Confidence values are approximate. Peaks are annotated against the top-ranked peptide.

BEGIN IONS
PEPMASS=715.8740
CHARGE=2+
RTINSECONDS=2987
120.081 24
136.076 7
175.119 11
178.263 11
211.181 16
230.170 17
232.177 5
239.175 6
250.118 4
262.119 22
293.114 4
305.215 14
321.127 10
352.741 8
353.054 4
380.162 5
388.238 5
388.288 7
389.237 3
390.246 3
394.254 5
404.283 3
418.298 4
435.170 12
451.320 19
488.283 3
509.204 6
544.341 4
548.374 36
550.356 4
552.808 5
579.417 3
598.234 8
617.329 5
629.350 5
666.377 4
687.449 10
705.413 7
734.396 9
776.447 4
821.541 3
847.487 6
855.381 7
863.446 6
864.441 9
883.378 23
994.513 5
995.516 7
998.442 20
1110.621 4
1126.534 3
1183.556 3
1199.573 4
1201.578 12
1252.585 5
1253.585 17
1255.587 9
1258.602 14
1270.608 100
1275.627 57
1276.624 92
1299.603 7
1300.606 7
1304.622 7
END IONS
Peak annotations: {"451.32": "y1 +K[TMTpro]", "548.37": "y2 +P", "1110.62": "y6", "629.35": "y7++ +F", "321.13": "b2 +[Acetyl]-MF", "435.17": "b3 +N", "598.23": "b4 +Y", "883.38": "b6 +ER", "687.45": "y3-NH3", "855.38": "a6", "120.08": "imm. F", "136.08": "imm. Y", "305.22": "intact tag"}
Matches:
1. [Acetyl]-MFNYERPK[TMTpro] (99%)
Chemical formula: C59[13C]7H100N14[15N]2O17S | Monoisotopic mass: 1429.7349 Da | Precursor error: -1.0 ppm | Matched intensity: 23% | Protein: Myotilin (Myot, Q9JIF9) | Position in protein: 1-8 | Organism: Mus musculus | Measured neutral mass: 1429.733 Da | Order taken from the database: E5-R6

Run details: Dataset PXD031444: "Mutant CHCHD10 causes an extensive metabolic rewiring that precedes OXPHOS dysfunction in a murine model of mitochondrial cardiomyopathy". Biological source: Mus musculus. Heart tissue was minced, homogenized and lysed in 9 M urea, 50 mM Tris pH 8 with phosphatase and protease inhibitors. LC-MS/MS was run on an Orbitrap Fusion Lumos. Sample details: material: heart. Protease used: trypsin. Mass spectrometer: Orbitrap Fusion Lumos. Fragmentation method: HCD.